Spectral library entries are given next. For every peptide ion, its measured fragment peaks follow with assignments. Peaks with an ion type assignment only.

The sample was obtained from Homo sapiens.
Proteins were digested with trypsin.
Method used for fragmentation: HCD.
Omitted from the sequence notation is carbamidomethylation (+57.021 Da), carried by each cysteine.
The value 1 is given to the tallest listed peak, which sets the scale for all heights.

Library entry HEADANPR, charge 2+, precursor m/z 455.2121
70.066;0.266 <imm(P)>
84.045;0.161 <imm(E-18)>
102.056;0.119 <imm(E)>
110.072;1.000 <imm(H)>
112.088;0.103 <imm(R-17)>
175.119;0.218 <y1>
239.114;0.161 <a2>
249.095;0.163 <b2-18>
255.145;0.128 <y2-17>
267.110;0.305 <b2>
272.173;0.056 <y2>
320.136;0.058 <b3-18>
446.212;0.076 <p-18^2>
457.253;0.200 <y4>
572.275;0.053 <y5>
643.318;0.297 <y6>
772.358;0.224 <y7>
Posterior probability: 0.99

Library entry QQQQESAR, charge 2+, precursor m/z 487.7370
84.045;0.581 <imm(E-18)>
101.072;0.565 <a1>
102.056;0.244 <imm(E)>
112.088;0.386 <imm(R-17)>
129.114;0.177 <imm(R)>
158.093;0.239 <y1-17>
175.120;1.000 <y1>
239.115;0.303 <b2-18>
240.099;0.862 <b2-17>
246.156;0.197 <y2>
333.189;0.484 <y3>
368.158;0.168 <b3-17>
462.232;0.310 <y4>
478.731;0.997 <p-18^2>
590.291;0.246 <y5>
718.347;0.330 <y6>
Posterior probability: 0.99

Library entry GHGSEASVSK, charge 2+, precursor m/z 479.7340
72.082;0.138 <imm(V)>
84.045;0.068 <imm(E-18)>
84.082;1.000 <imm(K-17)>
101.108;0.079 <imm(K)>
102.055;0.107 <imm(E)>
110.072;0.329 <imm(H)>
129.103;0.931 <y1-18>
130.087;0.266 <y1-17>
147.113;0.521 <y1>
167.093;0.305 <a2>
195.088;0.798 <b2>
216.134;0.119 <y2-18>
234.145;0.370 <y2>
252.109;0.079 <b3>
258.148;0.046 <internal ASV>
333.214;0.059 <y3>
451.222;0.136 <y9^2>
491.286;0.051 <y5>
608.240;0.047 <b7-18>
626.259;0.066 <b7>
764.379;0.361 <y8>
Posterior probability: 0.99

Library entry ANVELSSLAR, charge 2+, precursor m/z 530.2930
84.045;0.118 <imm(E-18)>
86.097;1.000 <imm(L/I)>
102.056;0.105 <imm(E)>
175.119;0.143 <y1>
186.088;0.163 <b2>
533.305;0.084 <y5>
646.389;0.091 <y6>
775.434;0.096 <y7>
Posterior probability: 0.99